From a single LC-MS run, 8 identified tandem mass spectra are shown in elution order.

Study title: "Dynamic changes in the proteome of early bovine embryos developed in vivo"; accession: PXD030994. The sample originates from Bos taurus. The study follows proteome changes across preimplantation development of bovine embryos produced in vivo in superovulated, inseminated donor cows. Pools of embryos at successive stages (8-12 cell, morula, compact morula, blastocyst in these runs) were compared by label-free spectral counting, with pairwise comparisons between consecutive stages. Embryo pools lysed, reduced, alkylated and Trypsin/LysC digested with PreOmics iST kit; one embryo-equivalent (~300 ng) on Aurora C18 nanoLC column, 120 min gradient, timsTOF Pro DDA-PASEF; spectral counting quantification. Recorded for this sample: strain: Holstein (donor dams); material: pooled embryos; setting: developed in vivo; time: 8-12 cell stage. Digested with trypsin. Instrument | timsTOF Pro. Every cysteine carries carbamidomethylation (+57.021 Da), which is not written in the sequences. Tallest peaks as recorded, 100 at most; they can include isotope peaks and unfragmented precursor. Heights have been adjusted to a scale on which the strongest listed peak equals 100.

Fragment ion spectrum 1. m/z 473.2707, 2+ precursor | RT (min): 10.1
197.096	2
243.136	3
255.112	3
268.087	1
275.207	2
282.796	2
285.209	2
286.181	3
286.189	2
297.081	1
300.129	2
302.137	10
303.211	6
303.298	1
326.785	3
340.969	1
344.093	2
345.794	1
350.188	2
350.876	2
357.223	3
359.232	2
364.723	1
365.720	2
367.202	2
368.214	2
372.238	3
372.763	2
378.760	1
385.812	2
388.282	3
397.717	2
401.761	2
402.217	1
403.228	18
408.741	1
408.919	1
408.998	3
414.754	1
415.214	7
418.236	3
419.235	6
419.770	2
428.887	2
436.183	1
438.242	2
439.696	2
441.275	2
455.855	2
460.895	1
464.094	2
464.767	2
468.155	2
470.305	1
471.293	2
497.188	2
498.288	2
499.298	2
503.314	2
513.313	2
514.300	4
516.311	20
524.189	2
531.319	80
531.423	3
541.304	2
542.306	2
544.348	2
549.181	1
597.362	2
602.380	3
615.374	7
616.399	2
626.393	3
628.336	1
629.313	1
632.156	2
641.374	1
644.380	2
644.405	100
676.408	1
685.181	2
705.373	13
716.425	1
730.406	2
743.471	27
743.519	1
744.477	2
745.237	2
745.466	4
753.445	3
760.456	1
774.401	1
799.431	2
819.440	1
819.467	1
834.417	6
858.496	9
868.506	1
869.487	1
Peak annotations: y2 at 303.211, y3 at 418.236, y4 at 531.319, y5 at 644.405, y6 at 743.471, y6++ at 372.238, y7 at 858.496, b4 at 415.214, y4-H2O at 513.313, y5-H2O at 626.393, y6 M+1 at 744.477
Candidate peptides: {"SDVILDRK": "99%"}
Bond coverage: 6 of 7; Neutral mass: 944.527 Da

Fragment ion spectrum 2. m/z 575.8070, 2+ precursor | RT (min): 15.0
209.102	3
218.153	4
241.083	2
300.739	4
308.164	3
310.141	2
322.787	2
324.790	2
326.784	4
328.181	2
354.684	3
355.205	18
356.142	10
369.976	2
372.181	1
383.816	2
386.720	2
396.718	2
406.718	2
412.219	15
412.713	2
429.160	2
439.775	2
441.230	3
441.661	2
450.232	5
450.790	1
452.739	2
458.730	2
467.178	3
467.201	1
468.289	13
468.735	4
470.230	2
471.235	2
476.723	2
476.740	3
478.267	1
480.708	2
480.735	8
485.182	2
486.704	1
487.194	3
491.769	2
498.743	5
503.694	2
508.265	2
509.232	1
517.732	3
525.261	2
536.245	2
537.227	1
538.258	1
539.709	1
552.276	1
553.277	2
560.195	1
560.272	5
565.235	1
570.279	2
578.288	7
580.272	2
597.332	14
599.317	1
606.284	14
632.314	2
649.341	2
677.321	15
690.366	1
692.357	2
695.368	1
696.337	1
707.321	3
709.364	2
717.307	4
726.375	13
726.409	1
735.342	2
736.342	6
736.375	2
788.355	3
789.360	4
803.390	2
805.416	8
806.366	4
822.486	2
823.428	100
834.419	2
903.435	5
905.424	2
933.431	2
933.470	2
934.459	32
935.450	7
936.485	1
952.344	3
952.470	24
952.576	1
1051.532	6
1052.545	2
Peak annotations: y2 at 218.153, y3 at 355.205, y4 at 468.289, y5 at 597.332, y6 at 726.375, y7 at 823.428, y7++ at 412.219, y8 at 952.470, y8++ at 476.740, y9 at 1051.532, b3 at 328.181, b8 at 933.470, y6-NH3 at 709.364, y6-H2O++ at 354.684, y7-H2O at 805.416, y8-H2O at 934.459, y8-NH3 at 935.450, internal HA at 209.102, internal EPE at 356.142, internal EEIH at 509.232, internal PEEIH at 606.284, internal PEEIHA at 677.321, y9 M+1 at 1052.545
Candidate peptides: {"VVEPEEIHAK": "99%"}
Bond coverage: 8 of 9; Neutral mass: 1149.599 Da

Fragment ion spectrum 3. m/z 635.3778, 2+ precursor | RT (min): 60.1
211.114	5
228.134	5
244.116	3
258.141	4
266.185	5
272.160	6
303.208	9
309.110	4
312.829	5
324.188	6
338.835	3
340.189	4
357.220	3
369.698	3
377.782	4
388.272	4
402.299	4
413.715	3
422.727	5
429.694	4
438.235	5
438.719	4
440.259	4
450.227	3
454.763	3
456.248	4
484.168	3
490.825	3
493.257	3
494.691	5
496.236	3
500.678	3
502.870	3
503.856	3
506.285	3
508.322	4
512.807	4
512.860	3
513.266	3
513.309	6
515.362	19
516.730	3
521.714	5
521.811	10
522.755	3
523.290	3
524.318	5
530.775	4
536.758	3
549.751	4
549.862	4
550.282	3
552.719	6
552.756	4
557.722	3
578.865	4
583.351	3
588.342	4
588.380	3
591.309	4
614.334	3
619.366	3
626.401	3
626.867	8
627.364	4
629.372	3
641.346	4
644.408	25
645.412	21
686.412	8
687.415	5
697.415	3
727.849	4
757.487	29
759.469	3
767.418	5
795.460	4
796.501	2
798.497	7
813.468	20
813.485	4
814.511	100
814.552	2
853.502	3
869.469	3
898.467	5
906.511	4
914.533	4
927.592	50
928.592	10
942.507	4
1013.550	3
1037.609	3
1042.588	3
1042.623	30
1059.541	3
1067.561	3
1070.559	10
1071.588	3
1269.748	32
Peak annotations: y2 at 303.208, y4 at 515.362, y5 at 644.408, y6 at 757.487, y7 at 814.511, y8 at 927.592, y9 at 1042.623, y9++ at 521.811, b2 at 228.134, b4 at 456.248, b5 at 513.266, y5-H2O at 626.401, y7-H2O at 796.501, y9-H2O++ at 512.807, y9-NH3++ at 513.309, b4-H2O at 438.235, b5-NH3 at 496.236, parent-NH3++ at 626.867, parent at 1269.748, parent-NH3++ M+1 at 627.364, y5 M+1 at 645.412, y8 M+1 at 928.592
Candidate peptides: {"NLDIGLELVRK": "99%"}
Bond coverage: 7 of 10; Neutral mass: 1268.741 Da

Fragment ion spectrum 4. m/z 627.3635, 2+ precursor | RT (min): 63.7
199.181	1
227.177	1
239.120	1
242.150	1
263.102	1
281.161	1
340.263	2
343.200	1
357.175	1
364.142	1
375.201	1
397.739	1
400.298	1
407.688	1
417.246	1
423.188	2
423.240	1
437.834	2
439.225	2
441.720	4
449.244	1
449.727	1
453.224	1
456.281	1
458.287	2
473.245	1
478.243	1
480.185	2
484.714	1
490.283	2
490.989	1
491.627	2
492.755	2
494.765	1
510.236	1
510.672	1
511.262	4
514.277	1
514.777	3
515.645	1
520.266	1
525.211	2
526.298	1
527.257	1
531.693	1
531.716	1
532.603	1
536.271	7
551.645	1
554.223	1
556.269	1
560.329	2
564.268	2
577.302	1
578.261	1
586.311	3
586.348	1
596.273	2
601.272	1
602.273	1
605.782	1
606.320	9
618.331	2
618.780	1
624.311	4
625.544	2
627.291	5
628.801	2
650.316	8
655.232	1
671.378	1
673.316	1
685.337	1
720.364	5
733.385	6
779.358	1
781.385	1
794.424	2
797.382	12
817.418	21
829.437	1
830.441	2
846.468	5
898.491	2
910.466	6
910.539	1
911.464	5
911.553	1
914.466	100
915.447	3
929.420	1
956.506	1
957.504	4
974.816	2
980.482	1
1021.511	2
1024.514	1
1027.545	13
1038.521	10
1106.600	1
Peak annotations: y6 at 606.320, y7 at 720.364, y8 at 817.418, y9 at 914.466, y10 at 1027.545, y10++ at 514.277, b2 at 227.177, b3 at 340.263, a2 at 199.181, internal PNPAF at 527.257, internal PPNPAF at 624.311
Candidate peptides: {"LILPPNPAFGSK": "90%"}
Bond coverage: 5 of 11; Neutral mass: 1252.712 Da

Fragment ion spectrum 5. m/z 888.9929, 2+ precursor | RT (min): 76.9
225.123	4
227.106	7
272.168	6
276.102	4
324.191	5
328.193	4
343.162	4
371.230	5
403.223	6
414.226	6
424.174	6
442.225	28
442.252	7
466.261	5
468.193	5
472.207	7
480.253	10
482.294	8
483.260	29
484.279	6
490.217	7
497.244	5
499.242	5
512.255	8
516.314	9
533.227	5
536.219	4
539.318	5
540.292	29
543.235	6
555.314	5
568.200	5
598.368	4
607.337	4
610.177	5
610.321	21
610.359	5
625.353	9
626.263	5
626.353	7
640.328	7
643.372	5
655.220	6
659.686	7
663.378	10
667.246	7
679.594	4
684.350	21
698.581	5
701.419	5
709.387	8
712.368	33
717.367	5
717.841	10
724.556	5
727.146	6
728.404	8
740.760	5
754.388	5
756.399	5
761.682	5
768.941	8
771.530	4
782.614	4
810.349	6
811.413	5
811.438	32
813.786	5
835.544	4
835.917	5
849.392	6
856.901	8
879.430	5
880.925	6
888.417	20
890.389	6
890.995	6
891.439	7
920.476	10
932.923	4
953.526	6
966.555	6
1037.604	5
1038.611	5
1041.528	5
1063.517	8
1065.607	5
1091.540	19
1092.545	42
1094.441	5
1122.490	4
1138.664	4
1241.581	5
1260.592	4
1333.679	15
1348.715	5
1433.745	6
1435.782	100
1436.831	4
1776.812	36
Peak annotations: y5 at 483.260, y6 at 540.292, y8 at 712.368, y9 at 811.438, y11 at 1037.604, y12 at 1138.664, y15 at 1435.782, b9 at 966.555, b10 at 1065.607, y15-H2O++ at 709.387, b2-H2O at 225.123, b3-H2O at 324.191, internal PEATLL at 625.353, internal PEATLL M+1 at 626.353, y11 M+1 at 1038.611
Candidate peptides: {"ELVPEATLLVTAGPPGGR": "90%"}
Bond coverage: 7 of 17; Neutral mass: 1775.971 Da

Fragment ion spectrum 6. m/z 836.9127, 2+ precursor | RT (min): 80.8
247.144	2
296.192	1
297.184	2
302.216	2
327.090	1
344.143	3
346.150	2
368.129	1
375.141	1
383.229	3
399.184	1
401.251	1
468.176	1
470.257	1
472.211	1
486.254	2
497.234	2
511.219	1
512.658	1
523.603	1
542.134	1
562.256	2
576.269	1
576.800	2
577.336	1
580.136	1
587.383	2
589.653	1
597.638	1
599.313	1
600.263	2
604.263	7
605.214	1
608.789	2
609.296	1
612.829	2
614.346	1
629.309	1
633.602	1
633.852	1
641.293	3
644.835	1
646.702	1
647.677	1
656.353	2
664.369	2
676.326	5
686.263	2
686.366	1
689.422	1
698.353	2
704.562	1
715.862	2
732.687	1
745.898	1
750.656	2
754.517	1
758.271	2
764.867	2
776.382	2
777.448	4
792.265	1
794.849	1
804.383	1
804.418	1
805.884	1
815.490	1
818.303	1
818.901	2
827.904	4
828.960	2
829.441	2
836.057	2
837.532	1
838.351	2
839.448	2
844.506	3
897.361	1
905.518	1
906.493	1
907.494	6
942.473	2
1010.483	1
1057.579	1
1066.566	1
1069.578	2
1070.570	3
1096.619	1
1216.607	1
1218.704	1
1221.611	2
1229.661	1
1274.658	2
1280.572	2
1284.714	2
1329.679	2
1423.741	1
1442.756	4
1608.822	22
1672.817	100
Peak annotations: y5 at 664.369, y6 at 777.448, y7 at 906.493, y8 at 1069.578, y9 at 1216.607, y9++ at 608.789, y10 at 1329.679, y11 at 1442.756, b3 at 344.143, b5 at 604.263, b10 at 1280.572, y9-CH4SO++ at 576.800, y10-H2O++ at 656.353, a5 at 576.269, parent-H2O++ at 827.904, parent at 1672.817
Candidate peptides: {"DDIIM[Oxidation]YEIRDVFK": "90%"}
Bond coverage: 8 of 12; Neutral mass: 1671.811 Da

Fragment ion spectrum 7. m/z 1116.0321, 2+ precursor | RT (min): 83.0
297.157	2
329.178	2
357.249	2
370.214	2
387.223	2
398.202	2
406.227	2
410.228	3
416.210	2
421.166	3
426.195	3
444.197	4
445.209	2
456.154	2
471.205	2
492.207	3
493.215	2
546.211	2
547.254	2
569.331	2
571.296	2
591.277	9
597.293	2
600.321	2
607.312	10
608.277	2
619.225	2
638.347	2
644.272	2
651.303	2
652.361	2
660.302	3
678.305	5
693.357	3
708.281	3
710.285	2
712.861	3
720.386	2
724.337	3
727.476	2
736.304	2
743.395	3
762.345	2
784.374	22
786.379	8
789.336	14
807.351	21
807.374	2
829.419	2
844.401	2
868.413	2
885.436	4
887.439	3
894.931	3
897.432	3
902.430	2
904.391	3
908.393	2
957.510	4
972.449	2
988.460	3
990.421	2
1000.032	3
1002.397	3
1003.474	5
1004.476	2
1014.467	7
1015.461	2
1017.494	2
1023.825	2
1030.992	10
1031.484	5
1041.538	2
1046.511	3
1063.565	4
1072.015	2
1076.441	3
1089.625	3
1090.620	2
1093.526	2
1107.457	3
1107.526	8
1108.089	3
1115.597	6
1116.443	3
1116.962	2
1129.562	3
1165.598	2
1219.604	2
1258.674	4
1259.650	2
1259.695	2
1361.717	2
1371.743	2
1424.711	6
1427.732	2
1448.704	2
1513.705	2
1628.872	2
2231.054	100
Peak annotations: y6 at 784.374, y7 at 885.436, y8 at 1014.467, y12 at 1424.711, y12++ at 712.861, y18++ at 1030.992, b6 at 591.277, b7 at 678.305, b8 at 807.351, b9 at 904.391, b10 at 1003.474, y7-NH3 at 868.413, y19-NH3++ at 1072.015, b4-H2O at 297.157, b5-H2O at 426.195, b7-H2O at 660.302, b8-H2O at 789.336, parent-NH3++ at 1107.526, parent at 2231.054, b10 M+1 at 1004.476
Candidate peptides: {"AVSGEFSEPVTLETPAFM[Oxidation]FR": "90%"}
Bond coverage: 9 of 19; Neutral mass: 2230.050 Da

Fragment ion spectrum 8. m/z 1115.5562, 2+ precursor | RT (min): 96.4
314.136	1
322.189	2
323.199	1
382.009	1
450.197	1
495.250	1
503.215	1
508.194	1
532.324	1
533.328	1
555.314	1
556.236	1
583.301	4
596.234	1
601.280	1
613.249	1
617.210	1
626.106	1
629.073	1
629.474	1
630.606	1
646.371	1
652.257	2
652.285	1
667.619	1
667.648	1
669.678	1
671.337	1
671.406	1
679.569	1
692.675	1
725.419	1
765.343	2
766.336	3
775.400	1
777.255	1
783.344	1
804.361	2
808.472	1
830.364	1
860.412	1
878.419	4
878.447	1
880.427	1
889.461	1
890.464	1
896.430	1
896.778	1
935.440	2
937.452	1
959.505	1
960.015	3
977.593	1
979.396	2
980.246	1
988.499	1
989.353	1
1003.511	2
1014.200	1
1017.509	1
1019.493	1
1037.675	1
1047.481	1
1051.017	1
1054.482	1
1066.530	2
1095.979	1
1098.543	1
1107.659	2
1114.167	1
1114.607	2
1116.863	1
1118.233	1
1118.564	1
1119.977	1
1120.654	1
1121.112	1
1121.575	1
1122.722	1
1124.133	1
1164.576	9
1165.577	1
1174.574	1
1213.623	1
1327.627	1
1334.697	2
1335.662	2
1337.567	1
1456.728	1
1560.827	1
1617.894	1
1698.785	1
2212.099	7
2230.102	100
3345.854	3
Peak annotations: y2 at 322.189, y4 at 532.324, y5 at 646.371, y7 at 889.461, y8 at 1017.509, y9 at 1164.576, y11 at 1334.697, y13 at 1560.827, y14 at 1617.894, y19++ at 1051.017, b3 at 314.136, b6 at 613.249, b8 at 783.344, b9 at 896.430, b11 at 1066.530, b12 at 1213.623, b16 at 1698.785, b5-H2O at 508.194, b7-H2O at 652.257, b8-H2O at 765.343, b9-H2O at 878.419, b10-H2O at 935.440, parent at 2230.102, y7 M+1 at 890.464, y9 M+1 at 1165.577
Candidate peptides: {"EPSPDSGLLGLFQDQNPLFR": "90%"}
Bond coverage: 12 of 19; Neutral mass: 2229.098 Da